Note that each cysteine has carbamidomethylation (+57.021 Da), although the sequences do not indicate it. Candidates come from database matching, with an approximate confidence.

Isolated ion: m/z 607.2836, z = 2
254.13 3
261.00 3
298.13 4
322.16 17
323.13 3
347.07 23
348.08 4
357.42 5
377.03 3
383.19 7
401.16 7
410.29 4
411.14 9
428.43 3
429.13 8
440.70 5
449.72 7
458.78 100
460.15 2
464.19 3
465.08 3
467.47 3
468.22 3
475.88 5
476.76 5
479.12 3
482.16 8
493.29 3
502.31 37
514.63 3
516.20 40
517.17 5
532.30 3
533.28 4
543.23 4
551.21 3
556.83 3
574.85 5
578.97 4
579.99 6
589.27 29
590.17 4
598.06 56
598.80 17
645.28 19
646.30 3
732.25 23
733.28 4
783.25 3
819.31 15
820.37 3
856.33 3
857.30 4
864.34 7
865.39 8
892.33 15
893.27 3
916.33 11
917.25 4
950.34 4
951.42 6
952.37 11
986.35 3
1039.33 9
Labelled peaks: 322.16 (y2 +FR) | 516.20 (y4 +GH) | 645.28 (y5 +E) | 732.25 (y6 +S) | 819.31 (y7 +S) | 916.33 (y8 +P) | 458.78 (y8++) | 502.31 (y9++ +S) | 298.13 (b3 +(-17.03)-QVS) | 482.16 (b5 +PS) | 892.33 (b9) | 1039.33 (b10 +F) | 986.35 (y9-NH3) | 377.03 (b4-H2O) | 464.19 (b5-H2O) | 551.21 (b6-H2O) | 864.34 (a9) | 598.06 (parent-H2O++) | 517.17 (y4 isotope) | 646.30 (y5 isotope) | 733.28 (y6 isotope) | 820.37 (y7 isotope) | 893.27 (b9 isotope) | 917.25 (y8 isotope)
Putative peptide: (-17.03)-QVSPSSEGHFR (0.99)
Modified residues: cyclisation to pyroglutamate on the N-terminus; Chemical formula: C52H76N16O18; Precursor error: +0.2 ppm; Bond coverage: 8 of 10; Measured neutral mass: 1212.553 Da

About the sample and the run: Sample details: run type: standard; material: synthetic tryptic peptide pool. The instrument in this experiment was Orbitrap Fusion ETD; ions were fragmented by CID. Fragment masses are of low resolution, good to about 0.5 m/z. Origin: chemical peptide synthesis.